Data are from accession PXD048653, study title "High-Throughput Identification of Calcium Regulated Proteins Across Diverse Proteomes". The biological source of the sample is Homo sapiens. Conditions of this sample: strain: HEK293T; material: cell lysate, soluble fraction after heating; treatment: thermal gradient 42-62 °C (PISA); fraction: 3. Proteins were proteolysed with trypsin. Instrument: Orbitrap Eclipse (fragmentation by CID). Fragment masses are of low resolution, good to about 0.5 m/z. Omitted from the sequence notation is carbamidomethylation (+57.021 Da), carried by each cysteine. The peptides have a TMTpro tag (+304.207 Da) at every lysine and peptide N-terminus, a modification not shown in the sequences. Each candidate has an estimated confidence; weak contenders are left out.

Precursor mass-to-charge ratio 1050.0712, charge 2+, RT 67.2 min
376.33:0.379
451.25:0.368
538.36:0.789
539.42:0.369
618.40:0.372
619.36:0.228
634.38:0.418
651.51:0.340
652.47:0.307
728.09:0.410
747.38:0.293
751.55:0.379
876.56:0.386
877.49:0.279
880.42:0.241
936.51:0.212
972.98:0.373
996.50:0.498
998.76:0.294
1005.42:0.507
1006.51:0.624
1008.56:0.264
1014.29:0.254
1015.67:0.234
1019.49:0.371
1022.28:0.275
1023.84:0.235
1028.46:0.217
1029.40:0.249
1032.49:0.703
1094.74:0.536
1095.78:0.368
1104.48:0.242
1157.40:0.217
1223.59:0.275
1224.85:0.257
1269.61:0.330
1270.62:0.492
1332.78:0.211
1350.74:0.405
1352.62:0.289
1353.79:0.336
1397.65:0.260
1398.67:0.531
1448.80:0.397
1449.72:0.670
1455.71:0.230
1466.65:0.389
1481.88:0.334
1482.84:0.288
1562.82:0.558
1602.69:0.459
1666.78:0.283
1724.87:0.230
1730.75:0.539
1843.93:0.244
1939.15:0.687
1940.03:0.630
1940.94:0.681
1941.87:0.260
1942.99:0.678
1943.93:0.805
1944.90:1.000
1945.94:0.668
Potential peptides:
1. ALEEEEGGTEVLSK (99%)
Modifications: only the fixed ones
Formula: C78[13C]14H153N17[15N]4O33
Theoretical neutral mass: 2098.1291 Da
Precursor error: -0.6 ppm
Matched intensity: 24%
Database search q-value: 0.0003
Protein match: tRNA-dihydrouridine(16/17) synthase [NAD(P)(+)]-like (DUS1L, Q6P1R4)
Position in protein: 357-370
Organism: Homo sapiens
Observed mass: 2098.128 Da
Fragment annotation:
451.25  y(1)+
538.36  y(2)+
651.51  y(3)+
1094.74  y(8)+
1223.59  y(9)+
1352.62  y(10)+
1481.88  y(11)+
376.33  b(1)+
618.40  b(3)+
747.38  b(4)+
876.56  b(5)+
1448.80  b(11)+
539.42  y(2)+ 13C
877.49  b(5)+ 13C
1095.78  y(8)+ 13C
1482.84  y(11)+ 13C